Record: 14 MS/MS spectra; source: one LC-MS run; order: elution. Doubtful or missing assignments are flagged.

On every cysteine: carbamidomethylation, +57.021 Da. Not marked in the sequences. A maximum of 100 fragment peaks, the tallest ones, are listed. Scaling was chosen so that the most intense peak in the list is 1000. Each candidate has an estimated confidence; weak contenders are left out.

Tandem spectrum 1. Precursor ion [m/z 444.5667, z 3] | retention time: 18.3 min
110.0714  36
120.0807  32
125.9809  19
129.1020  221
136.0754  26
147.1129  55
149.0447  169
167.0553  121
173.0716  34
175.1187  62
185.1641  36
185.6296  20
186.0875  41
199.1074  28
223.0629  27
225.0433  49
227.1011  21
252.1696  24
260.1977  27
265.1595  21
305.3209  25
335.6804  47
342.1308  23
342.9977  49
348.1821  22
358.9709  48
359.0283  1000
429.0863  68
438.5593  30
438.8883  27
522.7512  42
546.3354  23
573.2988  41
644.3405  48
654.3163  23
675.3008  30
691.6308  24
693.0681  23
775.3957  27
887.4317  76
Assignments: none
Peptide call: unknown

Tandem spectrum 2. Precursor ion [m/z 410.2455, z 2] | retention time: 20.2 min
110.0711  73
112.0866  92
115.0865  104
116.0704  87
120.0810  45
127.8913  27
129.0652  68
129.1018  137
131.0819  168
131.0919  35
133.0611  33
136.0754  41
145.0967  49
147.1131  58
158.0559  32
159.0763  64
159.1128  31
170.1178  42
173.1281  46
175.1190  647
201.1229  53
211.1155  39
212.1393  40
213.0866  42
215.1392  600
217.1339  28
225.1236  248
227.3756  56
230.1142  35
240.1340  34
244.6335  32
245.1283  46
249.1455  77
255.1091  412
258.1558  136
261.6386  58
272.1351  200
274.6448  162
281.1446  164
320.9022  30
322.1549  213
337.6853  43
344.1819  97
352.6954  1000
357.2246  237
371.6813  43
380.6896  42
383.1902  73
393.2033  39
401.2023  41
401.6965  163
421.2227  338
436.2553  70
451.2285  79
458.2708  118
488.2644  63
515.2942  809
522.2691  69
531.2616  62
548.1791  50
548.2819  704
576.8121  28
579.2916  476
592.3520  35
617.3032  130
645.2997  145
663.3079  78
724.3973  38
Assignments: none
Peptide call: none found

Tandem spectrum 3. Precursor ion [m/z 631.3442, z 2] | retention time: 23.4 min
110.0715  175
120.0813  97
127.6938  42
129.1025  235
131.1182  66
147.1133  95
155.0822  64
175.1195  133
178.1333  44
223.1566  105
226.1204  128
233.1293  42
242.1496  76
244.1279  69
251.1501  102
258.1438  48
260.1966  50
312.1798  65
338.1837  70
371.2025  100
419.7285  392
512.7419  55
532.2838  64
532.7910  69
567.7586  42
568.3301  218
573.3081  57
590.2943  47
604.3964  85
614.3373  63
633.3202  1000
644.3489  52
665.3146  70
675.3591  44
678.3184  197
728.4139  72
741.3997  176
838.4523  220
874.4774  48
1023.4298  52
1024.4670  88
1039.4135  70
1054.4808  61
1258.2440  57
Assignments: none
Peptide call: no confident match

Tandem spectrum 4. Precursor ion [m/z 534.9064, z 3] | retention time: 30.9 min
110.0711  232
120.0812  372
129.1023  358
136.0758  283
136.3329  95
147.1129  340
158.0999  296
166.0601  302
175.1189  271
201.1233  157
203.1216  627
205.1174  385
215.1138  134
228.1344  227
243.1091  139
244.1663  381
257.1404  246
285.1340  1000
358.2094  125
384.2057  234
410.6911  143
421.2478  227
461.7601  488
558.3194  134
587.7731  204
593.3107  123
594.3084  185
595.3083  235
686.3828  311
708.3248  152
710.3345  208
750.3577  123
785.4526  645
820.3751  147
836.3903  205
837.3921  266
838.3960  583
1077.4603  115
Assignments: none
Peptide call: not identified

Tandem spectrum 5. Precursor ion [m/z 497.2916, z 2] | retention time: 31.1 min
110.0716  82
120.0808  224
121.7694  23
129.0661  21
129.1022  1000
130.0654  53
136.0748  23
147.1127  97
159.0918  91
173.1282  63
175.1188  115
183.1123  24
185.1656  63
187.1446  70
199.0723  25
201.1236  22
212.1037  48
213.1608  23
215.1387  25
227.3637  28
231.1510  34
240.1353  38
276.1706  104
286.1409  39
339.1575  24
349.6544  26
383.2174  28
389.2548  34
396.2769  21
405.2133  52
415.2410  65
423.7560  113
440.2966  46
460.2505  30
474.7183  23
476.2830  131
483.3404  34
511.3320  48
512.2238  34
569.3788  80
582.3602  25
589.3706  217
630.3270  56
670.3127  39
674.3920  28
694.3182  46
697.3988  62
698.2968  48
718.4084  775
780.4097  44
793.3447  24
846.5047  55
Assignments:
* 175.1188 = y1
* 389.2548 = y3
* 476.2830 = y4
* 589.3706 = y5
* 718.4084 = y6
* 846.5047 = y7
* 423.7560 = y7 2+
* 276.1706 = b2
* 405.2133 = b3
* 415.2410 = y7-NH3 2+
* 173.1282 = internal LS-CO
* 183.1123 = internal LS-H2O
* 187.1446 = internal TL-CO
* 201.1236 = internal LS
* 215.1387 = internal TL
* 120.0808 = immonium F
Peptide call: FKELSTLR
Est. probability: 90%
Matched intensity: 46%
Cleavages seen: 6 of 7
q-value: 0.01

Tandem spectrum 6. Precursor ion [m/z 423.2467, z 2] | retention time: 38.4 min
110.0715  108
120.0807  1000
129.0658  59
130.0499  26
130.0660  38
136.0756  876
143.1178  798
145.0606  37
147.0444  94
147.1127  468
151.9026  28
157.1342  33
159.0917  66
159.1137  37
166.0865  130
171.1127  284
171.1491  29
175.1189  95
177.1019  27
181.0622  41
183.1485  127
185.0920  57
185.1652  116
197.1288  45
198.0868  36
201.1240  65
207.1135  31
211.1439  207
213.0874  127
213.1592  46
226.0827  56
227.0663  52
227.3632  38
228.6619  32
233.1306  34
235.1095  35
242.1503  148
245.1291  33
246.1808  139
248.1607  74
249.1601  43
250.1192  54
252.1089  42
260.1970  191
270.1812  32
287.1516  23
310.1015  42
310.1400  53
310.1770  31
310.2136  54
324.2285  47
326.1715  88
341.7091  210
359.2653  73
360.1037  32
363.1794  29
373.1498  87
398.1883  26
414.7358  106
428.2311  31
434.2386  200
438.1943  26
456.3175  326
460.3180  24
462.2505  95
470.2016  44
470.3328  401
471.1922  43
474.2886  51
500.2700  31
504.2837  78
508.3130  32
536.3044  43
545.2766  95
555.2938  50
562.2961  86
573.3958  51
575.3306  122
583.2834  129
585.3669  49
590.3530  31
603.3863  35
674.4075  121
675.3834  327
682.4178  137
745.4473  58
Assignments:
* 147.1127 = y1
* 248.1607 = y2
* 434.2386 = y3
* 562.2961 = y4
* 675.3834 = y5
* 171.1127 = b2
* 545.2766 = y4-NH3
* 143.1178 = a2
* 414.7358 = parent-NH3 2+
* 428.2311 = internal LQW
* 159.0917 = immonium W
Peptide call: AVLQWTK
Est. probability: 75%

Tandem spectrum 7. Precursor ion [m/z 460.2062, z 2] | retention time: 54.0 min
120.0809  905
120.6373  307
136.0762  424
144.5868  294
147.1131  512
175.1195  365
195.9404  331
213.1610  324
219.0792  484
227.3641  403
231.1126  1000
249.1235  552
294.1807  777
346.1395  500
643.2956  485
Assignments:
* 147.1131 = y1
* 294.1807 = y2
* 643.2956 = y5
* 346.1395 = b3-H2O
* 249.1235 = a2
* 219.0792 = internal SM
* 120.0809 = immonium F
Peptide call: EFSMMFK
Est. probability: 70%

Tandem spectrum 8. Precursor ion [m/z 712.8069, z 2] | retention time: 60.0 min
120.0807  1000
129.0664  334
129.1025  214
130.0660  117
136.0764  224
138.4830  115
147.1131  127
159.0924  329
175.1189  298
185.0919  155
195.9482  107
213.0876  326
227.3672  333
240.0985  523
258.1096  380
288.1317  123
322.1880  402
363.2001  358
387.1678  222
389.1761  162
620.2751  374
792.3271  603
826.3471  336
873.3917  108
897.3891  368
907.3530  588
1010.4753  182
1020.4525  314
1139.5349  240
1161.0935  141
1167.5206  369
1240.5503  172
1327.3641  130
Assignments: none
Peptide call: unassigned

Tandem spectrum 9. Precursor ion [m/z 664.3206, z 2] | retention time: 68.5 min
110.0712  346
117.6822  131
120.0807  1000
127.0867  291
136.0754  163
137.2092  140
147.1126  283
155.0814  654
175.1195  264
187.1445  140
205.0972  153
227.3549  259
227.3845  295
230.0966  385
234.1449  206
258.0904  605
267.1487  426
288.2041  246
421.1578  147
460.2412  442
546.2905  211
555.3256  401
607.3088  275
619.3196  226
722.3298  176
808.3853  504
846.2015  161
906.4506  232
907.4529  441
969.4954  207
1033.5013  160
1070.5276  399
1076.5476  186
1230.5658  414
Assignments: none
Peptide call: unknown

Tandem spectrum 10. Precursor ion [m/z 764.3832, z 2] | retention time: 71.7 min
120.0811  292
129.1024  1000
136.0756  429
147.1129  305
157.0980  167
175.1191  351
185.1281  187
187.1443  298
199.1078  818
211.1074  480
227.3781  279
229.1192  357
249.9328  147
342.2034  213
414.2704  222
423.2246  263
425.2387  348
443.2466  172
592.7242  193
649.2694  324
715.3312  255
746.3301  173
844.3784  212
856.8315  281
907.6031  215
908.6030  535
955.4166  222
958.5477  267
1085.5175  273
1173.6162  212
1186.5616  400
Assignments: none
Peptide call: unassigned

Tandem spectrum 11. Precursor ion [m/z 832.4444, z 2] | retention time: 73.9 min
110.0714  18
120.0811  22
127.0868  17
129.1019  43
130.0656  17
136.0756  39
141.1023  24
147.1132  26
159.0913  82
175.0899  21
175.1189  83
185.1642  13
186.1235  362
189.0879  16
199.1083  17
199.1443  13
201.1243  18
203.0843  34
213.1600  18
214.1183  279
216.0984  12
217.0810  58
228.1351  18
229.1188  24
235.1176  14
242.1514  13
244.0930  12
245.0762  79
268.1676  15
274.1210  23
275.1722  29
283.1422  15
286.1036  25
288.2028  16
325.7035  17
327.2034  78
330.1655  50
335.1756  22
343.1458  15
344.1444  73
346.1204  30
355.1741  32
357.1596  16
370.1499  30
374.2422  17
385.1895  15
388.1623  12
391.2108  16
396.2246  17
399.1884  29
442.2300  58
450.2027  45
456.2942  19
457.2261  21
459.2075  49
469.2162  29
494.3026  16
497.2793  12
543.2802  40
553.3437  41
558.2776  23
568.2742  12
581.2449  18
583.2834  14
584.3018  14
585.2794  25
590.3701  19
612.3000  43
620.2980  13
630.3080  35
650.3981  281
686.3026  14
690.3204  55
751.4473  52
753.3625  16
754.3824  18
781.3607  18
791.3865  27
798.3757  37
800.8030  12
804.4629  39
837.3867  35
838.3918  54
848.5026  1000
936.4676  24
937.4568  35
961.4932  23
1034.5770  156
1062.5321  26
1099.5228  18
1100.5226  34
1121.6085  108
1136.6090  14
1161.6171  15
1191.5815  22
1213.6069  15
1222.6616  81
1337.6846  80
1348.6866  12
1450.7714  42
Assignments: none
Peptide call: no peptide assigned

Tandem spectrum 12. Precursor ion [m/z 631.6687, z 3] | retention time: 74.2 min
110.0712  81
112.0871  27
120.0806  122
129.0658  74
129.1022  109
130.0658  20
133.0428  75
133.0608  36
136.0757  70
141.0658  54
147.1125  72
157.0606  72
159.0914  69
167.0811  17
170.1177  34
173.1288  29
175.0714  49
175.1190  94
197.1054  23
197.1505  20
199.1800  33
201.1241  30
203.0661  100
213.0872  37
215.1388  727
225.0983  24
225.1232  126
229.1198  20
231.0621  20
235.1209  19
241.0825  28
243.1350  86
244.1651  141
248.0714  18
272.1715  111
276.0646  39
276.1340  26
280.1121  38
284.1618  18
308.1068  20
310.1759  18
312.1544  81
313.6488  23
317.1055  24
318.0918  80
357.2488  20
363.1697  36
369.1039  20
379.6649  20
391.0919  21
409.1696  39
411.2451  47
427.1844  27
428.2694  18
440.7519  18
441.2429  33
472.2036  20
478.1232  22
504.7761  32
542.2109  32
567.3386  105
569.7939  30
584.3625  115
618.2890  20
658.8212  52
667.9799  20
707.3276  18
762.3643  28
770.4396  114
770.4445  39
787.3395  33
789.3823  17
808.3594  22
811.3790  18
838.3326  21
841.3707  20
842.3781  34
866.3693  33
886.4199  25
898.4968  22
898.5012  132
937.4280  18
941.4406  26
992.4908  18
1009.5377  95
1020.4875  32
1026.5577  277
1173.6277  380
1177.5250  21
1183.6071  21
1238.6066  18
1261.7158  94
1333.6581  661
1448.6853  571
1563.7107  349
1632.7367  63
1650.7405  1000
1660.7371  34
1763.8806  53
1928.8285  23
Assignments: none
Peptide call: no peptide assigned

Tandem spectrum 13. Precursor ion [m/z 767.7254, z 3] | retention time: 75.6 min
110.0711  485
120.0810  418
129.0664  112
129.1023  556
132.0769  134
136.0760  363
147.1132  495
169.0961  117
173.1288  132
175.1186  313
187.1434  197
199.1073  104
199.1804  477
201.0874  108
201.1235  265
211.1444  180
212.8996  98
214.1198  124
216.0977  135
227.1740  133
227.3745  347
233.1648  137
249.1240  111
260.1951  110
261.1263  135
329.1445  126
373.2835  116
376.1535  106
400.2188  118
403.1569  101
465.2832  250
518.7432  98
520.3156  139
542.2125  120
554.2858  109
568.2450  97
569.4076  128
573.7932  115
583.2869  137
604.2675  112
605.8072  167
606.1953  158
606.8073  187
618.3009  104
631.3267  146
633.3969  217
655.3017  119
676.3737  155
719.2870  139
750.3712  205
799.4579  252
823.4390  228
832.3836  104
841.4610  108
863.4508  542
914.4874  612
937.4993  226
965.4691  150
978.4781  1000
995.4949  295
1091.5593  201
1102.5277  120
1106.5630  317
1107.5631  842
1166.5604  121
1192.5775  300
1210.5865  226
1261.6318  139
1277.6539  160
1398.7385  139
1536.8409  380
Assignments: none
Peptide call: unidentified

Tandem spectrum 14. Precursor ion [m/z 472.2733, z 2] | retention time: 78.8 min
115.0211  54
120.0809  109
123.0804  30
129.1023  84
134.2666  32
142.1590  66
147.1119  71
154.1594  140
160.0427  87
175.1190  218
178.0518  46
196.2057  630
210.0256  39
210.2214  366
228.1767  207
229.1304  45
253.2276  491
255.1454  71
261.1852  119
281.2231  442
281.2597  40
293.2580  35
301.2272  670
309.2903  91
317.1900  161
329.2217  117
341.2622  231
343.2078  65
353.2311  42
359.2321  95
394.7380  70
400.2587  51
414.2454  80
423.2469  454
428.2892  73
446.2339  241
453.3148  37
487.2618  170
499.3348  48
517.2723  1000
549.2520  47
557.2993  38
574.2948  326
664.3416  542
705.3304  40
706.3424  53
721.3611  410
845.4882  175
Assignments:
* 175.1190 = y1
* 317.1900 = y3
* 446.2339 = y4
* 517.2723 = y5
* 229.1304 = y2-NH3
Peptide call: KARAAEAAR
Est. probability: 50%

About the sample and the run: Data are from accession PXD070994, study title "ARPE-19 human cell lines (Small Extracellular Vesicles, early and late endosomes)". Sample origin: Homo sapiens. Experimental condition: strain: ARPE-19; material: late endosomes; genotype: wild type. Proteins were cut into peptides with trypsin. Data were collected on Q Exactive HF.